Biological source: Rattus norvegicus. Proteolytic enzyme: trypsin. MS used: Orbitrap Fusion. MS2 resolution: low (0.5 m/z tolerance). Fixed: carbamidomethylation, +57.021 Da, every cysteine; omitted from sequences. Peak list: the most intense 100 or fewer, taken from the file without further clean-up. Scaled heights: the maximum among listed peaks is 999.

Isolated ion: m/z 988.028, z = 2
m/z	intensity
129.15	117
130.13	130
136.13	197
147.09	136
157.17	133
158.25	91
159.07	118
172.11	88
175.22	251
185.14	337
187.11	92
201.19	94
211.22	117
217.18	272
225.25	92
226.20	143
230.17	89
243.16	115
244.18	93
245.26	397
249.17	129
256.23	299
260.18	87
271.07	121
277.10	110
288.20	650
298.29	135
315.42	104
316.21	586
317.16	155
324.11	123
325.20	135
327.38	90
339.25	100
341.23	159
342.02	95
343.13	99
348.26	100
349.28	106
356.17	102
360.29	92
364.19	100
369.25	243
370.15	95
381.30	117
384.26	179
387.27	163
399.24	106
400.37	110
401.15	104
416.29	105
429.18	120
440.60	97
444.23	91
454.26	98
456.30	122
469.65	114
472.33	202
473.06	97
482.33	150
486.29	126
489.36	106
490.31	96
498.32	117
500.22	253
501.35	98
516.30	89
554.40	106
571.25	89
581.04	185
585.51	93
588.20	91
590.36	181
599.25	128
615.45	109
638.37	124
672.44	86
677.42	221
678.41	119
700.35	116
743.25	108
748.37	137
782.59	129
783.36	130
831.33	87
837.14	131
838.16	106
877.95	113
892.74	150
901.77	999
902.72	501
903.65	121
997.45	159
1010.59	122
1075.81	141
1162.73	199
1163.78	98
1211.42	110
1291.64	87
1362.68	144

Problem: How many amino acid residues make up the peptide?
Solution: Residue count: 19.

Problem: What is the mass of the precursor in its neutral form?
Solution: 1974.041 Da, the result of (m/z minus 1.00728) times 2.

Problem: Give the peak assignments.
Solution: [(147.09, "y1"), (260.18, "y2"), (489.36, "y4"), (590.36, "y5"), (677.42, "y6"), (748.37, "y7"), (1162.73, "y11"), (1291.64, "y12"), (1362.68, "y13"), (245.26, "b2"), (316.21, "b3"), (429.18, "b4"), (500.22, "b5"), (129.15, "y1-H2O"), (130.13, "y1-NH3"), (243.16, "y2-NH3"), (482.33, "b5-H2O"), (217.18, "a2"), (288.20, "a3"), (585.51, "a6"), (472.33, "a5 or y4-NH3"), (501.35, "b5 isotope"), (678.41, "y6 isotope"), (1163.78, "y11 isotope")]

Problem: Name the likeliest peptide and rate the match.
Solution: MLALALAESAQQASTQTLK
Match probability: 0.99

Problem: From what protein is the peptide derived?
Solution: Rho GTPase activating protein 32 (Arhgap32, A0ABK0LN08), residues 1067 to 1085 (shared; other genes: 1).

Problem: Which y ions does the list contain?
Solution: y1, y2, y4, y5, y6, y7, y11, y12 and y13.